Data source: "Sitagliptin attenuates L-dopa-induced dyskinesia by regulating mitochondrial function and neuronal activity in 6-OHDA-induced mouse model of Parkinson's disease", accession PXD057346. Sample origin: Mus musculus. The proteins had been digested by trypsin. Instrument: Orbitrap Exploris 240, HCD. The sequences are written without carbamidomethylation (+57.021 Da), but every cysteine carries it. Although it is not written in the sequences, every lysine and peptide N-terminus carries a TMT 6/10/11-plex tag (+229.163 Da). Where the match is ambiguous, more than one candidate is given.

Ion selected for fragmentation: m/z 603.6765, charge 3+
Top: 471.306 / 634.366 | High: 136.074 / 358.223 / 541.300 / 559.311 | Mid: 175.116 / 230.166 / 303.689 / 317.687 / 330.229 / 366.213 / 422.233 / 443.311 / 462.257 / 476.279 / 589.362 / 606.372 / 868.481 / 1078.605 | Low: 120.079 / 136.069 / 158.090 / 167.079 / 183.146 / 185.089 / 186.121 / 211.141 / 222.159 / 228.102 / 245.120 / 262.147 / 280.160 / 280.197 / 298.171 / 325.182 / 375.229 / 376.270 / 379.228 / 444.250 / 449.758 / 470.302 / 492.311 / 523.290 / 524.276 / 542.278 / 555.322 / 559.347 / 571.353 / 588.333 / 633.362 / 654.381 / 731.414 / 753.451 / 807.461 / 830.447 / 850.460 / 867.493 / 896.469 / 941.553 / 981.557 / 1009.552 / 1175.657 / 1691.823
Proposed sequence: QIYPPIN(-17.03)VLPSLSR
Assignment confidence: 0.75
Next best: other [0.25]
Precursor neutral mass: 1808.008 Da
Ions assigned: 634.366 is b3, 471.306 is b2, 136.074 is immonium Y, 559.311 is y5, 358.223 is b1, 541.300 is y5-H2O, 1078.605 is y10, 606.372 is a3, 175.116 is y1, 230.166 is whole tag, 462.257 is y4, 330.229 is a1, 443.311 is a2, 868.481 is y8, 654.381 is y6-H2O, 280.160 is y5++, 185.089 is internal PS, 183.146 is internal PI-CO, 1175.657 is y11, 444.250 is y4-H2O, 753.451 is y7-H2O, 375.229 is y3, 298.171 is internal LPS, 981.557 is y9, 245.120 is y2-NH3, 262.147 is y2, 941.553 is b6, 588.333 is y11++, 731.414 is b4, 167.079 is internal PS-H2O, 850.460 is y8-H2O, 158.090 is y1-NH3, 211.141 is internal PI